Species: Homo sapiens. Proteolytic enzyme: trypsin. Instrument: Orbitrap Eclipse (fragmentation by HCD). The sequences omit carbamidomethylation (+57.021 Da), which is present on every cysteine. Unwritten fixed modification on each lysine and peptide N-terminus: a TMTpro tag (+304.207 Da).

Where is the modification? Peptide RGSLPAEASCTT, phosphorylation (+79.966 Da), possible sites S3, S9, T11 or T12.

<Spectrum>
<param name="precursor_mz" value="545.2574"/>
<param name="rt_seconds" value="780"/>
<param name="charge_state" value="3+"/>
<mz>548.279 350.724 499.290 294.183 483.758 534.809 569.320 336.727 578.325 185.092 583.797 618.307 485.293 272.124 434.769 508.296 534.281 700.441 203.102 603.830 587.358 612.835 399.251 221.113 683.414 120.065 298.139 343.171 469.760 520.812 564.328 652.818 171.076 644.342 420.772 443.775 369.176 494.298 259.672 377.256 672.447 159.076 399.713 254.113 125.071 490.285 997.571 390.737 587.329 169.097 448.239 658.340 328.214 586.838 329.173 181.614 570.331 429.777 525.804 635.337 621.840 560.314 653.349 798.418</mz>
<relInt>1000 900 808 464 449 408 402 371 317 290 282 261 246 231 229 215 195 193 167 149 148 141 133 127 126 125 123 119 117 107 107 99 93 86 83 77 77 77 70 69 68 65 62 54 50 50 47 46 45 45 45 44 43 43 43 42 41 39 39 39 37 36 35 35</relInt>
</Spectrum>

The peptide is RGS[Phospho]LPAEASCTT; the site is S3. Take b6^2+ at 483.758, b7^2+ at 548.279 and b8^2+ at 583.797: this evidence fits S3 and not S9. With the modification on S3 there is a fit to b6^2+ at 483.758, b7^2+ at 548.279 and b8^2+ at 583.797; with it on T11 there is not. Modification at S3 explains b6^2+ at 483.758, b7^2+ at 548.279 and b8^2+ at 583.797; modification at T12 does not.

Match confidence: 0.99
Marked peaks:
* 120.065 = y1
* 159.076 = internal-AS
* 169.097 = internal-PA
* 203.102 = y2-H2O
* 221.113 = y2
* 254.113 = internal-AEA-H2O
* 259.672 = b2^2+
* 272.124 = internal-AEA
* 294.183 = b3-H3PO4^2+
* 298.139 = internal-PAE
* 343.171 = b3^2+
* 350.724 = b4-H3PO4^2+
* 369.176 = internal-PAEA
* 399.251 = b5-H3PO4^2+
* 399.713 = b4^2+
* 434.769 = b6-H3PO4^2+
* 448.239 = b5^2+
* 483.758 = b6^2+
* 499.290 = b7-H3PO4^2+
* 534.809 = b8-H3PO4^2+
* 548.279 = b7^2+
* 578.325 = b9-H3PO4^2+
* 583.797 = b8^2+
* 587.358 = b3-H3PO4
* 618.307 = b9-H2O^2+
* 658.340 = b10-H3PO4^2+
* 700.441 = b4-H3PO4
* 798.418 = b4
* 997.571 = b7-H3PO4